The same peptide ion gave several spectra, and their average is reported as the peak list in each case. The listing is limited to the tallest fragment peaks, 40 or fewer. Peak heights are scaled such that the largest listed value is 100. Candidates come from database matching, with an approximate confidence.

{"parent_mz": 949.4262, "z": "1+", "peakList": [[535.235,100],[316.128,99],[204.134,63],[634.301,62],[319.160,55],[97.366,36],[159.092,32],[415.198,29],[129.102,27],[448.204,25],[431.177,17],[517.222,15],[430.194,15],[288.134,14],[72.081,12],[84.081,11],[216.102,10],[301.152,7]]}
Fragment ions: 204.134 is y2, 319.160 is y3, 448.204 is y4, 535.235 is y5, 634.301 is y6, 316.128 is b2, 415.198 is b3, 129.102 is y1-H2O, 301.152 is y3-H2O, 430.194 is y4-H2O, 431.177 is y4-NH3, 517.222 is y5-H2O, 288.134 is a2, 72.081 is immonium V, 84.081 is immonium K-NH3, 159.092 is immonium W
Interpretation: WEVSEDGK
Est. probability: 99%
Close rivals: nothing close
PTMs: none
Backbone bonds with an ion: 5 of 7
Taxon: Escherichia coli

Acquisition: The analysed material came from Escherichia coli. The experiment used HCD for fragmentation.